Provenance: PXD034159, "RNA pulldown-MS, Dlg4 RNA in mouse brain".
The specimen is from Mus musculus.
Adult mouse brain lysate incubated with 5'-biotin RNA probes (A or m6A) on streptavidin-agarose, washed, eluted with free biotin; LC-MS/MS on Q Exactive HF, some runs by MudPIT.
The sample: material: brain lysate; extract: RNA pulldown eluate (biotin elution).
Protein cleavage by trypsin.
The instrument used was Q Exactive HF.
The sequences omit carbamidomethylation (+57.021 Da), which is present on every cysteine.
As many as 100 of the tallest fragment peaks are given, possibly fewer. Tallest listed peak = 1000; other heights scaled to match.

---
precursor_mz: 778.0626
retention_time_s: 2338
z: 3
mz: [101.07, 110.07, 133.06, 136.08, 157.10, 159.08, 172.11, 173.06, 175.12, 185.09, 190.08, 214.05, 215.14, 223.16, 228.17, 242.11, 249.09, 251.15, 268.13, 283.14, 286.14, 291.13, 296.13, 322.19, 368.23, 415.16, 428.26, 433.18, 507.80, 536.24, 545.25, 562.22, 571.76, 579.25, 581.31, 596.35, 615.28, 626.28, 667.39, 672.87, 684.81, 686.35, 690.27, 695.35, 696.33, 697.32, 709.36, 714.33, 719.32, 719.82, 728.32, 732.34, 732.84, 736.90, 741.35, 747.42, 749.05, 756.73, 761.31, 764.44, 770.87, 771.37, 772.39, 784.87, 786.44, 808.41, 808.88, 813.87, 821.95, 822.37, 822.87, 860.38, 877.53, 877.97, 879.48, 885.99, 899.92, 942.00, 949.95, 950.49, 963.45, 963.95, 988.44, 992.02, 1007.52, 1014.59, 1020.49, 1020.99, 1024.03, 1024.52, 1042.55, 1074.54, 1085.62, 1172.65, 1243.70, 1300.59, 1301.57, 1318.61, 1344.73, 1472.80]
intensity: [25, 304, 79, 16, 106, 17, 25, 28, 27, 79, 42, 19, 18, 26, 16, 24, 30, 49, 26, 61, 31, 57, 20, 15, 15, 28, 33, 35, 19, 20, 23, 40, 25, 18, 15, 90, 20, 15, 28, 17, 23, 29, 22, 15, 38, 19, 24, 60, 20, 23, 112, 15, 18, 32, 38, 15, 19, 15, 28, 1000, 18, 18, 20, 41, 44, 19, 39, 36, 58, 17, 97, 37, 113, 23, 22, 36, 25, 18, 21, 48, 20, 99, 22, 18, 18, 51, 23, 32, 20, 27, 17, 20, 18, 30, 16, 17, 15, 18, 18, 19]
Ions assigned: 764.44 -> y8, 110.07 -> imm H, 877.53 -> y9, 728.32 -> b14^2+, 157.10 -> a2, 596.35 -> y6, 185.09 -> b2, 821.95 -> y17^2+, 1014.59 -> y10, 251.15 -> int HL, 786.44 -> y16^2+, 784.87 -> b15^2+, 562.22 -> b5, 860.38 -> b8, 885.99 -> y18^2+, 433.18 -> b4, 428.26 -> y4, 736.90 -> y15^2+, 286.14 -> b3, 249.09 -> int TM(+15.99), 1172.65 -> y12, 761.31 -> b7, 667.39 -> y7, 415.16 -> b4-H2O, 175.12 -> y1, 268.13 -> b3-H2O, 223.16 -> int HL-CO, 101.07 -> imm Q, 719.82 -> b14-NH3^2+, 988.44 -> b9, 690.27 -> b6, 772.39 -> parent-NH3^3+, 296.13 -> int SAH, 1074.54 -> y21^2+, 1024.03 -> y20^2+, 719.32 -> b14-H2O^2+, 749.05 -> y22^3+, 697.32 -> b7-CH4SO, 1472.80 -> y15, 507.80 -> y10^2+, 942.00 -> y19-NH3^2+, 1085.62 -> y11, 1344.73 -> y14, 1318.61 -> b13, 672.87 -> y14^2+, 159.08 -> int AS, 1300.59 -> b13-H2O, 1042.55 -> y21-CH4SO^2+, 1243.70 -> y13, 756.73 -> parent-CH4SO^3+, 747.42 -> y8-NH3, 1301.57 -> b13-NH3, 322.19 -> int AHL, 626.28 -> b6-CH4SO
Likeliest peptide: SPTM(+15.99)EQAVQTASAHLPAPAPVGR [99%]
Theoretical neutral mass: 2331.1641 Da; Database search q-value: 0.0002